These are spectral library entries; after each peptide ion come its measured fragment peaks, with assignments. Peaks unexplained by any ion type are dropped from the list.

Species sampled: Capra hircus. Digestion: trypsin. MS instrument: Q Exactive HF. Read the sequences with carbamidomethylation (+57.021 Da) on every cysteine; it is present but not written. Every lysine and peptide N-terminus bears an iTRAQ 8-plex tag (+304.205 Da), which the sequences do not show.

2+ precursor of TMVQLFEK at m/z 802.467
101.071 17 immonium Q
228.134 11 int. VQ
277.119 10 int. FE
305.209 29 tag ion
406.258 50 b1
451.315 65 y1
509.304 25 a2
519.286 30 b2-H2O
537.297 90 b2
562.349 9 y2-H2O
580.359 18 y2
608.375 30 a3
636.365 73 b3
727.428 31 y3
736.428 14 a4
746.409 17 b4-H2O
764.424 100 b4
840.513 9 y4
877.509 38 b5
950.549 10 y5-H2O
951.540 12 y5-NH3
968.565 9 y5
996.579 8 a6
1024.580 15 b6
1067.629 10 y6
1198.679 12 y7
Certainty: 99%

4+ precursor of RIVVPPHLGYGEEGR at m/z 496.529
102.055 10 immonium E
110.071 44 immonium H
136.076 15 immonium Y
158.093 7 y1-NH3
175.120 14 y1
231.158 6 b1^2+
232.138 6 y2
305.210 10 tag ion
337.235 16 b3^2+
386.770 100 b4^2+
406.267 4 b8^3+
435.294 34 b5^2+
483.822 6 b6^2+
547.249 5 y5
673.460 6 b3
767.331 20 y7
772.529 11 b4
880.413 6 y8
Certainty: 99%

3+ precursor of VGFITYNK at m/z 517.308
136.076 44 immonium Y
237.123 11 int. TY-CO
265.118 1 int. TY
305.209 23 tag ion
376.283 15 a1
404.277 100 b1
451.314 13 y1
461.298 35 b2
548.333 3 y2-NH3
565.357 12 y2
580.372 16 a3
608.367 31 b3
721.453 5 b4
728.421 4 y3
804.494 5 b5-H2O
822.500 1 b5
829.465 3 y4
Certainty: 99%

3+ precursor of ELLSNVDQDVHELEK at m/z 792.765
110.071 100 immonium H
237.135 6 int. VH
267.109 10 int. HE
305.209 15 tag ion
406.260 8 a1
434.250 50 b1
451.314 18 y1
547.336 34 b2
562.342 7 y2-H2O
580.353 13 y2
660.421 27 b3
693.439 20 y3
747.451 12 b4
822.481 17 y4
861.496 23 b5
959.542 8 y5
1075.587 7 b7
1318.679 15 b9
1319.675 15 b9 isotope
Certainty: 99%